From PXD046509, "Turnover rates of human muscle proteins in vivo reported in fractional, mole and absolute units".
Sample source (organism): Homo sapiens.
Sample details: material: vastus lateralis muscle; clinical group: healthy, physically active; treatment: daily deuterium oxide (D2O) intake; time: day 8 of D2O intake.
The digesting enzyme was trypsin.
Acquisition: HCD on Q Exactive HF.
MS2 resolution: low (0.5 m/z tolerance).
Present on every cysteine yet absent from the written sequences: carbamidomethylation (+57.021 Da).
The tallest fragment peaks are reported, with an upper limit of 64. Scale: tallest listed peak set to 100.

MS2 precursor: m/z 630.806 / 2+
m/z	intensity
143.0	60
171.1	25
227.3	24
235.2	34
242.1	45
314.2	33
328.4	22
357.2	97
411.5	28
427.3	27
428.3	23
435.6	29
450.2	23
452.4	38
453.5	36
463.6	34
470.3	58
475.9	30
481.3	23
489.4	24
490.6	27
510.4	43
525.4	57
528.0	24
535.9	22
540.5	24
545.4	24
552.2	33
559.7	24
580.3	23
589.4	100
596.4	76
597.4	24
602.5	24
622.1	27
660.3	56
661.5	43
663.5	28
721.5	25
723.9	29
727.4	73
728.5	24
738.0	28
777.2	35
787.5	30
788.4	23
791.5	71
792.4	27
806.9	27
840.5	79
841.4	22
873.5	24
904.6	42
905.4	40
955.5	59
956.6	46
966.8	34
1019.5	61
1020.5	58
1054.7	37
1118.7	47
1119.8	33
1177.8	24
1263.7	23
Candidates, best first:
#1 [Carbamyl]-VVDLMAHM[Oxidation]ASK, 0.85
#2 something unlisted, 0.15
Theoretical neutral mass: 1259.6002 Da; Backbone bonds with an ion: 7 of 10; Order not shown by the fragments: M8-K11
Peaks accounted for:
143.0: b(1)
242.1: b(2)
357.2: b(3)
452.4: y(4)
470.3: b(4)
510.4: y(9)++
589.4: y(5)
622.1: p-H2O++
660.3: y(6)
791.5: y(7)
792.4: y(7) M+1
904.6: y(8)
1019.5: y(9)
1118.7: y(10)
1119.8: y(10) M+1